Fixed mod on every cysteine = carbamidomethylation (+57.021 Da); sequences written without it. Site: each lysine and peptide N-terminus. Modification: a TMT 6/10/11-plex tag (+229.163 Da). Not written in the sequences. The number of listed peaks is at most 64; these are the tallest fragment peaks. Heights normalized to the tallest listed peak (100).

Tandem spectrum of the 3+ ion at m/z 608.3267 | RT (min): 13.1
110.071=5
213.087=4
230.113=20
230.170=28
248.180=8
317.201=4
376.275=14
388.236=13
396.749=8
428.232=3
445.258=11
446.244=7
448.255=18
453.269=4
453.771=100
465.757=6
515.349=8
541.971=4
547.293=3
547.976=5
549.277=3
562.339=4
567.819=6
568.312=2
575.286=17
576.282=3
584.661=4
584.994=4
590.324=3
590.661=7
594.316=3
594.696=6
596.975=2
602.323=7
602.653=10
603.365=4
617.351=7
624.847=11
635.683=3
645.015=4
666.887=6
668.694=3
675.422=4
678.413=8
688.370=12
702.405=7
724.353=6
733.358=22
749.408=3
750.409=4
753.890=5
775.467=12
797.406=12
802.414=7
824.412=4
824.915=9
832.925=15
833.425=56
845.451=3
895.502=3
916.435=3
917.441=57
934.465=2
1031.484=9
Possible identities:
1. SEELNDNPYRK, probability 0.99
Molecular formula: C73[13C]8H129N19[15N]2O26
Error: -2.4 ppm
Precursor neutral mass: 1821.958 Da
Order not fixed by the main ion series: P8-R10
Labelled peaks:
mz,ion
376.275,y1
396.749,y4 2+
453.771,y5 2+
624.847,y8 2+
753.890,y10 2+
317.201,b1
446.244,b2
575.286,b3
688.370,b4
802.414,b5
917.441,b6
1031.484,b7
724.353,b10 2+
515.349,y2-NH3
678.413,y3-NH3
775.467,y4-NH3
388.236,y4-NH3 2+
445.258,y5-NH3 2+
428.232,b2-H2O
547.293,a3
602.323,parent-H2O 3+
602.653,parent-NH3 3+
230.170,cleaved tag

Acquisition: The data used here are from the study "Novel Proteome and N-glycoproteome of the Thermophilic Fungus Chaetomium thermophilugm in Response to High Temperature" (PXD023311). The biological source of the sample is Thermochaetoides thermophila. Sample conditions: strain: CGMCC 3.17990; material: mycelium; medium: CCM medium; time: 3 days growth; temperature: 30, 50 and 55 °C mixed in one TMT set; fraction: 10. Proteins were proteolysed with trypsin. How were the spectra acquired? On Q Exactive Plus, using HCD.